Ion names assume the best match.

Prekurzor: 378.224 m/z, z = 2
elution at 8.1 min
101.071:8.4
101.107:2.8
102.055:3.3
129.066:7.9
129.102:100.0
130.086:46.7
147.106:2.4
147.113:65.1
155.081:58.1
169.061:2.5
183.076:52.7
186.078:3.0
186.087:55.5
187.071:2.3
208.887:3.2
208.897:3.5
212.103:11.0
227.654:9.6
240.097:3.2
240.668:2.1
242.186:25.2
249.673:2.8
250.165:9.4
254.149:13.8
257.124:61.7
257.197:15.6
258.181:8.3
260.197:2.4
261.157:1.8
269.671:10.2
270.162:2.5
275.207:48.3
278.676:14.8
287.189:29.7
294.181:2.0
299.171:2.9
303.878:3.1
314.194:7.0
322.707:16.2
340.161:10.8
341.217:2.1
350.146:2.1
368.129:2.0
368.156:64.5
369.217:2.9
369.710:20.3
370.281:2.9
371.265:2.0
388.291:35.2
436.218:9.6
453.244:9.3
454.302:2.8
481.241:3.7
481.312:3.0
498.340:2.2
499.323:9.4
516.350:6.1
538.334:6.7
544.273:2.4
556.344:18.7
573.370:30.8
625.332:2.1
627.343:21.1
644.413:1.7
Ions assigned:
y1 +K	147.113
y2 +K	275.207
y3 +I	388.291
y4 +Q	516.350
y5 +G	573.370
y5++	287.189
y6 +A	644.413
y6++	322.707
b2 +[-17.0265]-QA	183.076
b3 +G	240.097
b4 +Q	368.156
b5 +I	481.241
y1-H2O	129.102
y1-NH3	130.086
y2-H2O	257.197
y2-NH3	258.181
y3-H2O	370.281
y3-NH3	371.265
y4-H2O	498.340
y4-NH3	499.323
y4-NH3++	250.165
y5-NH3	556.344
y5-NH3++	278.676
y6-NH3++	314.194
b4-H2O	350.146
a2	155.081
a3	212.103
a4	340.161
a5	453.244
precursor-H2O++	369.217
precursor-NH3++	369.710
internal-AG	129.066
internal-GQ	186.087
internal-IK	242.186
internal-AGQ	257.124
internal-GQI	299.171
imm Q	101.071
imm K	101.107
Possible peptides:
1) [-17.0265]-QAGQIKK 99%
Modifications: cyclisation to pyroglutamate on the N-terminus; Formula: C33H58N10O10; Calculated monoisotopic mass: 754.4337 Da; Matched intensity: 88%; Backbone bonds with an ion: 6 of 6; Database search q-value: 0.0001; From protein: Caveolae-associated protein 1 (CAVIN1, Q6NZI2); Protein positions: 131-137; Precursor neutral mass: 754.433 Da

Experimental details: This one is from Homo sapiens. The protein sample was treated with trypsin for digestion. Spectra were recorded on Q Exactive using HCD fragmentation.